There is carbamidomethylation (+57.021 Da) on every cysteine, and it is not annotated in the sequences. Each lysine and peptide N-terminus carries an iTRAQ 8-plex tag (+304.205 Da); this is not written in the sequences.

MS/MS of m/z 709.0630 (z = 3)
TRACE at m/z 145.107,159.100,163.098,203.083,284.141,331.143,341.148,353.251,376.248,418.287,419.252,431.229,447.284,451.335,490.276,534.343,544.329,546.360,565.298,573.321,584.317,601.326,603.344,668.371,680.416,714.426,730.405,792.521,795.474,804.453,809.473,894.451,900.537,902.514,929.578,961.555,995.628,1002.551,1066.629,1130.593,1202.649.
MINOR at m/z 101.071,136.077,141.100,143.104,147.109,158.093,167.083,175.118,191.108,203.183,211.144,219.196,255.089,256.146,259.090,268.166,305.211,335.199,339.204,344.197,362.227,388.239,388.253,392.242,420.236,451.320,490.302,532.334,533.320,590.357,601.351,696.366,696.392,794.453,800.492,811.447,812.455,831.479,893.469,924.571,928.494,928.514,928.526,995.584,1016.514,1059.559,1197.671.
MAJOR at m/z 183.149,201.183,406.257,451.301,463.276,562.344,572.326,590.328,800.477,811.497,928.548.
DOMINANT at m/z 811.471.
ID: TPSPIQMAAIPLGLQQR (confident)
Calculated monoisotopic mass: 2124.2032 Da; Error: -16.9 ppm; Explained intensity: 35%; Backbone bonds with an ion: 12 of 16; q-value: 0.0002; Neutral mass: 2124.167 Da; Residues the ladder does not order: P2-I5
Peak labels: 175.118: y1+, 431.229: y3+, 544.329: y4+, 601.351: y5+, 714.426: y6+, 811.471: y7+, 924.571: y8+, 995.584: y9+, 1066.629: y10+, 1197.671: y11+, 406.257: b1+, 800.477: b5+, 928.548: b6+, 1059.559: b7+, 1130.593: b8+, 158.093: y1-NH3+, 584.317: y5-NH3+, 794.453: y7-NH3+, 572.326: b3-H2O+, 562.344: a3+, 900.537: a6+, 268.166: int PLG, 331.143: int QMA, 339.204: int PIQ, 101.071: imm(Q), 305.211: whole tag

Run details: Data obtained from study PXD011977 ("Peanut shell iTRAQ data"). Material from Arachis hypogaea was analysed. The sample: run type: fraction series; material: shell; extract: high-pH reversed-phase peptide fraction; itraq channels: mixed treatment conditions. Enzymatic digestion was performed using trypsin. Instrument for these spectra: TripleTOF 5600.